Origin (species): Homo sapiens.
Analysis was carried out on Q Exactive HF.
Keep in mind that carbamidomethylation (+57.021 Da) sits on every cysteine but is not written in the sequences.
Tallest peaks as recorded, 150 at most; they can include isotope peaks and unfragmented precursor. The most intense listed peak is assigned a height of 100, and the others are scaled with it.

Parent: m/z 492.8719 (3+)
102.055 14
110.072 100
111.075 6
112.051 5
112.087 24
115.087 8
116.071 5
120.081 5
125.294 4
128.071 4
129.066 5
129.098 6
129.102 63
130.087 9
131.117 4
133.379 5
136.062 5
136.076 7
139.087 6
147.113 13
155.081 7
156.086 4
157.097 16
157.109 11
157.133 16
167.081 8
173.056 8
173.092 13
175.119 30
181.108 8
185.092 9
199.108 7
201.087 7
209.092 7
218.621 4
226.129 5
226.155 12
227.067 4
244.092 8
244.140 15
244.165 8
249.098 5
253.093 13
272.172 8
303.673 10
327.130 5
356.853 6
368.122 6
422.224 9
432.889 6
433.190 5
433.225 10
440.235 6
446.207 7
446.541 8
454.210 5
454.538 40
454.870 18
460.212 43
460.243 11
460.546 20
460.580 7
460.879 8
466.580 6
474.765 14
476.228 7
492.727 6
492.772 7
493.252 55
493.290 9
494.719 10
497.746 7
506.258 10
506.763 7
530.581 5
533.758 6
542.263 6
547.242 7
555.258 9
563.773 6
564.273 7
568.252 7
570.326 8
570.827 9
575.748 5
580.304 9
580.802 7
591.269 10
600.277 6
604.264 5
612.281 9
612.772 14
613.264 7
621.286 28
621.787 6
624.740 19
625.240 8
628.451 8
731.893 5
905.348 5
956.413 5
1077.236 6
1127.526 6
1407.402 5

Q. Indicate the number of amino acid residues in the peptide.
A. The peptide is 10 residues long.

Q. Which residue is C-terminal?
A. R, that is, arginine.

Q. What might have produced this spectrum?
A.
  HDDYYRERS(+79.97)R (firm, 99%)

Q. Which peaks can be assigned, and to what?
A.
y1 +R	175.119
y7 2+	555.258
y8 2+ +D	612.772
b2 +HD	253.093
b3 +D	368.122
b8 2+	568.252
y1-H2O	157.109
y2-H3PO4	244.140
y7-H3PO4 2+	506.258
y8-H3PO4 2+	563.773
y8-NH3 2+	604.264
y9-H3PO4 2+	621.286
p-H3PO4 3+	460.212
internal YYRE	612.281
E immonium	102.055
H immonium	110.072
R-NH3 immonium	112.087
Y immonium	136.076
H immonium isotope	111.075
p-H3PO4 3+ isotope	460.546
p-H3PO4 3+ 2nd isotope	460.879
y7-H3PO4 2+ isotope	506.763
y8-H3PO4 2+ isotope	564.273
y8 2+ isotope	613.264
y9-H3PO4 2+ isotope	621.787

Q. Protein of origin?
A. Cleavage and polyadenylation specificity factor subunit 6 (CPSF6, Q16630), residues 517 to 526.

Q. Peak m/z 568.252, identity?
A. The m/z 568.252 peak is b8 2+, meaning the first 8 residues (HDDYYRER), charge 2+.